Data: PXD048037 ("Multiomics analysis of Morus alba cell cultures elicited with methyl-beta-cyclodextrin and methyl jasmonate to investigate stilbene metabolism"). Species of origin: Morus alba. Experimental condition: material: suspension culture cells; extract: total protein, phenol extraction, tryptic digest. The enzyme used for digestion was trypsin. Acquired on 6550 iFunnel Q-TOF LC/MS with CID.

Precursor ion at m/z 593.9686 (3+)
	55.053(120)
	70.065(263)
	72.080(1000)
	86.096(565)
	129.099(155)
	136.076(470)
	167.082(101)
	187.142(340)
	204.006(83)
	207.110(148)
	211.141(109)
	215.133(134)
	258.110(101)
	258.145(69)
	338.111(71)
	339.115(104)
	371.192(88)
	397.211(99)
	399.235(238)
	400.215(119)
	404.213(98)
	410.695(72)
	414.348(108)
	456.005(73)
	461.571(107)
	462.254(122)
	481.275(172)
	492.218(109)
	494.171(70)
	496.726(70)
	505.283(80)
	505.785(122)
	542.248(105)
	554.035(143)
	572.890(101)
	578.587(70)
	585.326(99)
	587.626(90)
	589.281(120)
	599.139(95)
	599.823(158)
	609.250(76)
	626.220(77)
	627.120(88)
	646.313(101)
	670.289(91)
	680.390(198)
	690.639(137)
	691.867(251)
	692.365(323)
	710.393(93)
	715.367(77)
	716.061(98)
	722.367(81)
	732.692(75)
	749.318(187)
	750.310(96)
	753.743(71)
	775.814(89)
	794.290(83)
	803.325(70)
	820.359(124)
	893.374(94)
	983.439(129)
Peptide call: LTLADALVYACNQGAEK, 90%
Molecular formula: C77H126N20O26S
Calculated mass: 1778.8873 Da
Mass error: -1.9 ppm
Protein: Leucine aminopeptidase 3 (L484_002874, W9RX96)
Identified fragments: 404.213 (y4), 646.313 (y6), 749.318 (y7), 820.359 (y8), 983.439 (y9), 492.218 (y9(2+)), 585.326 (b6), 258.145 (y2-H2O), 803.325 (y8-NH3), 589.281 (y11-H2O(2+)), 680.390 (b7-H2O), 187.142 (a2), 258.110 (internal-ADA), 371.192 (internal-LADA), 72.080 (imm(V)), 86.096 (imm(L/I)), 136.076 (imm(Y))